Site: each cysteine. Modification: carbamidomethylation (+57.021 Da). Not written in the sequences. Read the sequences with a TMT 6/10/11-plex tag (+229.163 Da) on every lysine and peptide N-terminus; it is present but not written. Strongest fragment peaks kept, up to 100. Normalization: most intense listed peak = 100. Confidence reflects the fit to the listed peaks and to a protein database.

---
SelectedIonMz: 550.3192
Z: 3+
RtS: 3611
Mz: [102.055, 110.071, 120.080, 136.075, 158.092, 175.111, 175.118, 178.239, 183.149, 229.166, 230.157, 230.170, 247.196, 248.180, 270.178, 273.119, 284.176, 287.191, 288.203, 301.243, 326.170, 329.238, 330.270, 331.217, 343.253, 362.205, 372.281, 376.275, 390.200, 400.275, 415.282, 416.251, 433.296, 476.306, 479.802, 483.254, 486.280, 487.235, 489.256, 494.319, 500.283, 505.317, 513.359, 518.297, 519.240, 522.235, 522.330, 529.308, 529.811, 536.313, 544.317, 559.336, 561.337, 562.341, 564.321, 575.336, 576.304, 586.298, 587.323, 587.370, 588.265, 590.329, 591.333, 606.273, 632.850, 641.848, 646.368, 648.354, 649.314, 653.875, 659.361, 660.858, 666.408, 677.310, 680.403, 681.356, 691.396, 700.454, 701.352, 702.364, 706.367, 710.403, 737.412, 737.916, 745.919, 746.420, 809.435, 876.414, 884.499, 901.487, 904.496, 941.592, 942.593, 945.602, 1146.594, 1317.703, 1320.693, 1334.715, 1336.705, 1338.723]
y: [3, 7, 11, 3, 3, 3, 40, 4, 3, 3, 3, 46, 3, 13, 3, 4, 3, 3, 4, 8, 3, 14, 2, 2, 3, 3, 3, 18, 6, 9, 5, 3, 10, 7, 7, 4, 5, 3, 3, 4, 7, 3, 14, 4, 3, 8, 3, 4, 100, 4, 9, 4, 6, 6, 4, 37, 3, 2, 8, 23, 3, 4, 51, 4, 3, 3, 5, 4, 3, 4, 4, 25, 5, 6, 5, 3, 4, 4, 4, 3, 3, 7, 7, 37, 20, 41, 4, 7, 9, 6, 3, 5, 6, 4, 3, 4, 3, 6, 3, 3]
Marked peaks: 175.118 [y1], 500.283 [y4], 529.811 [y8^2], 587.323 [y9^2], 660.858 [y10^2], 329.238 [b1], 476.306 [b2], 591.333 [b3], 648.354 [b4], 575.336 [b7^2], 680.403 [b9^2], 737.916 [b10^2], 158.092 [y1-NH3], 273.119 [y2-NH3], 483.254 [y4-NH3], 301.243 [a1], 544.317 [precursor-H2O^3], 326.170 [int. PID], 559.336 [int. GSGK], 120.080 [imm F], 230.170 [cleaved tag]
Leading candidate: VFN[+0.9840]GSGKPIDR (very strong)
Mods: deamidation on N3
Molecular formula: C68[13C]8H123N17[15N]2O21
Matched intensity: 49%
Backbone bonds with an ion: 7 of 10
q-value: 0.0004
Protein: V-type proton ATPase subunit B, brain isoform (PGM1, A0ABI7ZMF7)
Protein positions: 289-299
Organism: Felis catus
Observed mass: 1647.936 Da
Residues whose order the peaks leave open: S5-K7, P8-I9

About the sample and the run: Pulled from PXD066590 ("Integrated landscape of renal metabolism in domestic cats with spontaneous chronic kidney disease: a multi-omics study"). The origin of the sample is Felis catus. Sample details: material: kidney cortex. Cleavage enzyme: trypsin. Measurements were performed with Orbitrap Fusion Lumos as the instrument.